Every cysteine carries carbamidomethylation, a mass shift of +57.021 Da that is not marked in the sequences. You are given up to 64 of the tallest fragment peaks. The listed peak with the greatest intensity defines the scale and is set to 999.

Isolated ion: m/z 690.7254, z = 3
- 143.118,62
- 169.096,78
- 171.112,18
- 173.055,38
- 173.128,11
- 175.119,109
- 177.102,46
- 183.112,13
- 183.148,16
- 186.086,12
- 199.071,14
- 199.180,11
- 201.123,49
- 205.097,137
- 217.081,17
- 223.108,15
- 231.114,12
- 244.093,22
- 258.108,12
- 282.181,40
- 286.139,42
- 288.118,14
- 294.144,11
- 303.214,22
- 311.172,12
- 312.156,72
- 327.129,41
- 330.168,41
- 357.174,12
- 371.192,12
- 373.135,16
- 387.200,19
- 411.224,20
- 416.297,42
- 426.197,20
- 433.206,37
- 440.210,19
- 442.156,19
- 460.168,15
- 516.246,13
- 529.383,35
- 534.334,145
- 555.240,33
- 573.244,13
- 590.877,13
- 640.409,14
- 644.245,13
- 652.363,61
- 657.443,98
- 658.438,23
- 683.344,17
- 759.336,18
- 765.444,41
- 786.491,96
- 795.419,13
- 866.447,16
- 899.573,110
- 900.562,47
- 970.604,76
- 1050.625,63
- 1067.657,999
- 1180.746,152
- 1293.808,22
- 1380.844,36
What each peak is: 143.12 -> int. GL-CO, 169.10 -> int. PA, 171.11 -> int. GL, 173.06 -> int. DG, 173.13 -> int. SI-CO, 175.12 -> y(1), 177.10 -> a(2), 183.11 -> int. SI-H2O, 199.07 -> int. ES-H2O, 201.12 -> int. SI, 205.10 -> b(2), 217.08 -> int. ES, 244.09 -> int. DGA, 258.11 -> int. EQ, 282.18 -> int. IPA, 286.14 -> int. GLD, 288.12 -> int. AES, 303.21 -> y(2), 312.16 -> int. ESI-H2O, 330.17 -> int. ESI, 371.19 -> int. LEQ, 373.14 -> int. DGAE, 411.22 -> int. PALE, 416.30 -> y(3), 433.21 -> b(4), 529.38 -> y(4), 534.33 -> y(9)++, 590.88 -> y(10)++, 640.41 -> y(5)-NH3, 652.36 -> int. PALEQI, 657.44 -> y(5), 759.34 -> b(8)-H2O, 786.49 -> y(6), 899.57 -> y(7), 970.60 -> y(8), 1050.63 -> y(9)-NH3, 1067.66 -> y(9), 1180.75 -> y(10), 1293.81 -> y(11), 1380.84 -> y(12)
ID: FGLDGAESIIPALEQIIKR (0.99)
Precursor error: +1.1 ppm | Intensity explained: 86% | Cleavages seen: 14 of 18 | Measured neutral mass: 2069.154 Da | Residues whose order the peaks leave open: F1-G2, L3-D4, G5-E7

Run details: The sample under study is from Hyphomicrobium sp. MC8b. Recorded for this sample: strain: MC8b; material: cells; medium: mineral minimal medium; time: exponential phase; genome: PRJEB40967. Enzymatic digestion was performed using trypsin. Instrument for these spectra: Q Exactive HF.